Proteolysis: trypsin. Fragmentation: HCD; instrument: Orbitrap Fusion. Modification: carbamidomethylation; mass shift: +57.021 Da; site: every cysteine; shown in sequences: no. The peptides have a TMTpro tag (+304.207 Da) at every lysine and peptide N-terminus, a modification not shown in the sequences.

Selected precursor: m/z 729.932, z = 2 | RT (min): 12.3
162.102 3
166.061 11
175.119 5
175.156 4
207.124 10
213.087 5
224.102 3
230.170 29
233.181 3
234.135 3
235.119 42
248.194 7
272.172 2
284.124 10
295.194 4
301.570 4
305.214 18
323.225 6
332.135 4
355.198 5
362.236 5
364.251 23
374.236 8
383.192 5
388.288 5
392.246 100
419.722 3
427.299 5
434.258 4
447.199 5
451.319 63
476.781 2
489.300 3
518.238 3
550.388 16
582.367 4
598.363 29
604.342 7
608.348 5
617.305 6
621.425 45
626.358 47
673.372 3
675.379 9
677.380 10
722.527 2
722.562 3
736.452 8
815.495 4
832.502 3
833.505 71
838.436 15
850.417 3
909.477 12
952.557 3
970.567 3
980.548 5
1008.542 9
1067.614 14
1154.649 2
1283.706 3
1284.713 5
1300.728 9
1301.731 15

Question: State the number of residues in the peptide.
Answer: 8 residues long.

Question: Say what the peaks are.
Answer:
m/z 207.124: internal PH-CO
m/z 213.087: internal PD
m/z 235.119: internal PH
m/z 284.124: internal PDA
m/z 305.214: intact tag
m/z 364.251: a1
m/z 383.192: internal PDAV
m/z 392.246: b1
m/z 419.722: b5++
m/z 447.199: internal PHPD
m/z 451.319: y1
m/z 476.781: y6-H2O++
m/z 489.300: b2
m/z 518.238: internal PHPDA
m/z 550.388: y2
m/z 598.363: a3
m/z 608.348: b3-H2O
m/z 617.305: internal PHPDAV
m/z 621.425: y3
m/z 626.358: b3
m/z 736.452: y4
m/z 815.495: y5-H2O
m/z 833.505: y5
m/z 838.436: b5
m/z 909.477: b6
m/z 952.557: y6-H2O
m/z 970.567: y6
m/z 980.548: a7
m/z 1008.542: b7
m/z 1067.614: y7

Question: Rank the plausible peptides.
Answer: SPHPDAVK, 99%